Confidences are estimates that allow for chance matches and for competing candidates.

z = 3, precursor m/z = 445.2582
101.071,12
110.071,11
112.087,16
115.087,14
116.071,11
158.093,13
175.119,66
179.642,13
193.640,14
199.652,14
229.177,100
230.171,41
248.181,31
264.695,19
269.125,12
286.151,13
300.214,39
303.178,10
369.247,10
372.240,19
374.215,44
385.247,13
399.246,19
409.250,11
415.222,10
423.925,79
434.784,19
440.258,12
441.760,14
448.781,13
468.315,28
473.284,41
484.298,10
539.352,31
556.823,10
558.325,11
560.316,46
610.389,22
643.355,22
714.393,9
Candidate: (+229.16)-RVAAM(+15.99)SVAQR
Match confidence: 0.99
Competing matches: n/a
Modifications: a TMT 6/10/11-plex tag on the N-terminus and oxidation on M5
Elemental formula: C52[13C]4H101N18[15N]O16S
Monoisotopic mass: 1332.7499 Da
Share of listed intensity explained: 54%
Cleavages seen: 6 of 9
Protein: ATP-dependent RNA helicase DHX15 (Dhx15, O35286)
Protein's organism: Mus musculus
Neutral mass: 1332.753 Da
Residues the ladder does not order: V2-M5
Peak assignments:
101.07 Q immonium
112.09 R-17 immonium
158.09 y1-17
175.12 y1
193.64 b1^2
230.17 tag ion
286.15 y2-17
303.18 y2
374.22 y3
423.93 p-64^3
468.32 b2-17
473.28 y4
539.35 b3-17
560.32 y5
610.39 b4-17
643.36 y6-64
714.39 y7-64

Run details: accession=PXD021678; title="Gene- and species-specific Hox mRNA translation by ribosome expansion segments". The biological material was derived from Mus musculus. Experimental condition: strain: C3H/10T1/2; material: cell lysate; extract: 4xS1m aptamer RNA pulldown, RNase A eluate. Peptides were generated by digestion with trypsin. Instrument and fragmentation method: LTQ Orbitrap Elite, HCD.